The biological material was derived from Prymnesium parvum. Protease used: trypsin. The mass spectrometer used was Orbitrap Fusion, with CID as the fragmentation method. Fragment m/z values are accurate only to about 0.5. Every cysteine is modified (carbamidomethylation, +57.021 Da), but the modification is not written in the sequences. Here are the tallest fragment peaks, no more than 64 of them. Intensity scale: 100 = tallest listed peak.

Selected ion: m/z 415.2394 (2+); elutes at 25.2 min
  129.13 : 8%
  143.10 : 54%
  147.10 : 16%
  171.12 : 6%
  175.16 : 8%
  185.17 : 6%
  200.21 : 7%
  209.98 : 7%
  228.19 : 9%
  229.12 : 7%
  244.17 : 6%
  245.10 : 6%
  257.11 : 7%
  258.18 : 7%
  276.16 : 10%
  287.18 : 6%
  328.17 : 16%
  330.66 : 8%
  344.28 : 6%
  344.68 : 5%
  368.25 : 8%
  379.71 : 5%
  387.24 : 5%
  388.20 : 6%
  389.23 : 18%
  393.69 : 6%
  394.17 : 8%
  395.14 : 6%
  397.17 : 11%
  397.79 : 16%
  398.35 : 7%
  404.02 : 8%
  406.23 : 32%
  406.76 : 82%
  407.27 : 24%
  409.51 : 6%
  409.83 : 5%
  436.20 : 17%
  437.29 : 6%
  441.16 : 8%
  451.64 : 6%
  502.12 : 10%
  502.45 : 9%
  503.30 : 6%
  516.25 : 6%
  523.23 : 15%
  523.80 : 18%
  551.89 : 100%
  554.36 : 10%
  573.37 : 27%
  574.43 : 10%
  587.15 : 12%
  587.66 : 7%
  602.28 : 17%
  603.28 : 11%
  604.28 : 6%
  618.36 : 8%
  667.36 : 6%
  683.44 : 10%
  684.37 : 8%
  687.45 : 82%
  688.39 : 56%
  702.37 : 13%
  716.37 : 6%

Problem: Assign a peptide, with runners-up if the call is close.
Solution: AANALIEK
Estimated confidence: very strong, 99%

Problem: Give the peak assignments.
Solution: 147.10 y1; 276.16 y2; 389.23 y3; 502.45 y4; 573.37 y5; 287.18 y5++; 687.45 y6; 379.71 y7++; 143.10 b2; 257.11 b3; 328.17 b4; 441.16 b5; 554.36 b6; 683.44 b7; 129.13 y1-H2O; 406.23 precursor-H2O++; 574.43 y5 iso1

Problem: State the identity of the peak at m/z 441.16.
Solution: The signal at m/z 441.16 corresponds to b5, namely the first 5 residues (AANAL), charge 1+.